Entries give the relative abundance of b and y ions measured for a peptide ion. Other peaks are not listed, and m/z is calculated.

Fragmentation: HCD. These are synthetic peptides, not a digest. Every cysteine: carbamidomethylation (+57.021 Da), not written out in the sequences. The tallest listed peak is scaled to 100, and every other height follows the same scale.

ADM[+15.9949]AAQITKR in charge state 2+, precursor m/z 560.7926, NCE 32
    175.119 34% y1
    187.071 13% b2
    303.214 9% y2
    334.107 53% b3
    394.243 9% y7^2
    404.262 35% y3
    405.144 18% b4
    467.761 44% y8^2
    476.181 8% b5
    517.346 45% y4
    525.274 21% y9^2
    604.240 9% b6
    645.404 83% y5
    716.441 100% y6
    787.478 81% y7
    934.514 11% y8

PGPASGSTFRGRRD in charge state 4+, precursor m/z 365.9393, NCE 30
    155.081 67% b2
    252.134 4% b3
    290.146 4% y2
    323.171 6% b4
    332.177 3% y8^3
    351.185 2% y9^3
    380.195 22% y10^3
    403.874 26% y11^3
    436.225 45% y12^3
    454.246 2% y7^2
    455.232 39% y13^3
    497.762 5% y8^2
    503.268 36% y4
    526.273 27% y9^2
    569.789 61% y10^2
    605.308 100% y11^2
    653.834 2% y12^2

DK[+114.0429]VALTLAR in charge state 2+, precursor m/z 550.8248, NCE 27
    175.119 4% y1
    246.156 6% y2
    358.172 27% b2
    359.240 8% y3
    457.241 34% b3
    460.288 25% y4
    493.311 16% y8^2
    528.278 8% b4
    573.372 26% y5
    641.362 8% b5
    644.409 99% y6
    742.409 2% b6
    743.477 100% y7
    855.493 2% b7
    926.531 1% b8

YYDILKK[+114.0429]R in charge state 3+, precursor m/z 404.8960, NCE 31
    175.119 21% y1
    273.180 9% y3^2
    327.134 4% b2
    329.722 32% y4^2
    386.264 43% y5^2
    417.257 36% y2
    442.161 5% b3
    443.777 60% y6^2
    525.309 69% y7^2
    545.352 88% y3
    658.436 100% y4
    771.520 26% y5
    886.547 20% y6

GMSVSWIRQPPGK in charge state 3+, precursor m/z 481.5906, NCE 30
    147.113 8% y1
    189.069 13% b2
    276.101 3% b3
    301.187 4% y3
    398.240 20% y4
    491.285 9% y8^2
    526.298 5% y5
    534.801 46% y9^2
    584.335 19% y10^2
    627.851 100% y11^2
    682.399 8% y6
    693.372 2% y12^2
    795.484 8% y7
    981.563 4% y8
    1068.595 12% y9

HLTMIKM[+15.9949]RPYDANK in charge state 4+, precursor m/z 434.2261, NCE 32
    147.113 41% y1
    251.150 100% b2
    261.156 12% y2
    332.193 24% y3
    352.198 72% b3
    354.172 3% y6^2
    380.194 3% y9^3
    417.889 3% y10^3
    432.222 4% y7^2
    436.230 1% b7^2
    468.237 16% b11^3
    483.238 60% b4
    491.916 4% b12^3
    495.251 6% y12^3
    505.740 18% y8^2
    514.281 2% b8^2
    529.931 4% b13^3
    532.946 2% y13^3
    569.787 17% y9^2
    596.323 16% b5
    610.283 3% y5
    626.329 8% y10^2
    644.339 1% b10^2
    691.850 4% y11^2
    701.852 8% b11^2
    707.336 8% y6
    1010.472 2% y8

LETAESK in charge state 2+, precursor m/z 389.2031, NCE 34
    147.113 61% y1
    234.145 100% y2
    243.134 22% b2
    363.187 21% y3
    434.225 25% y4
    535.272 64% y5
    664.315 29% y6

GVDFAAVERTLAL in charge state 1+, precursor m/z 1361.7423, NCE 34
    272.124 6% b3
    419.193 3% b4
    490.230 8% b5
    561.267 19% b6
    573.372 26% y5
    660.335 8% b7
    702.414 4% y6
    789.378 2% b8
    801.483 4% y7
    872.520 3% y8
    943.557 4% y9
    945.479 12% b9
    1090.625 100% y10
    1159.611 3% b11
    1205.652 3% y11
    1230.648 9% b12

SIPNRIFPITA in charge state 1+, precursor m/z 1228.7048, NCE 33
    191.103 8% y2
    401.239 59% y4
    548.308 64% y5
    568.320 100% b5
    681.404 45% b6
    817.493 21% y7
    828.473 79% b7
    1028.589 41% y9
    1038.609 19% b9
    1139.657 53% b10

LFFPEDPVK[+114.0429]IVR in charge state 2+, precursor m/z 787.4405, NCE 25
    175.119 2% y1
    261.160 33% b2
    274.187 1% y2
    387.271 3% y3
    408.228 10% b3
    583.830 100% y9^2
    629.409 2% y4
    657.364 77% y10^2
    730.898 4% y11^2
    749.350 3% b6
    825.531 17% y6
    940.557 7% y7
    1069.600 4% y8
    1166.653 54% y9
    1313.721 7% y10

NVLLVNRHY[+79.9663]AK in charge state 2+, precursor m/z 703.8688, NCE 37
    147.113 9% y1
    214.119 100% b2
    218.150 9% y2
    327.203 62% b3
    440.287 11% b4
    461.180 14% y3
    473.783 11% b8^2
    540.771 11% y8^2
    595.298 16% b9^2
    597.313 22% y9^2
    598.238 18% y4
    868.383 33% y6
    946.558 13% b8
    967.451 54% y7
    1080.535 52% y8
    1193.619 49% y9